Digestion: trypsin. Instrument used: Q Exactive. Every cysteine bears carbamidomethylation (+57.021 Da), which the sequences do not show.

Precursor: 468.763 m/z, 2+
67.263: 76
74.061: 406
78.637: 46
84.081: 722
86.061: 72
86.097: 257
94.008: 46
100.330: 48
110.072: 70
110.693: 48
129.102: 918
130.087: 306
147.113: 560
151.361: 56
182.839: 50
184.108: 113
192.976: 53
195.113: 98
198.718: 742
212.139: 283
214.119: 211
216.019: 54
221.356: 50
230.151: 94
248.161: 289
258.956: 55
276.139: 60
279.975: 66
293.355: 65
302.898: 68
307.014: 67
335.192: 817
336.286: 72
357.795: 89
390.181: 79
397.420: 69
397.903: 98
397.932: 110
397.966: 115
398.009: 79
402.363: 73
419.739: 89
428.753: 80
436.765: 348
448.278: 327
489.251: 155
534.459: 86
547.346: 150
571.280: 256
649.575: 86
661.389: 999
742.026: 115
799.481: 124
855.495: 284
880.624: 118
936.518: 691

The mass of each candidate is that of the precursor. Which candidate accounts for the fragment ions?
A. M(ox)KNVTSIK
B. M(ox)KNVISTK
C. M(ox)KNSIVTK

The peptide is M(ox)KNVISTK (B).

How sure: 0.99
Peak annotations: 74.061 Imm-T, 84.081 Imm-K-NH3, 86.097 Imm-L/I, 129.102 y1-H2O, 130.087 y1-NH3, 147.113 y1, 212.139 b2-CH4SO, 230.151 y2-H2O, 248.161 y2, 276.139 b2, 335.192 y3, 390.181 b3, 436.765 precursor-CH4SO 2+, 448.278 y4, 489.251 b4, 547.346 y5, 661.389 y6, 936.518 precursor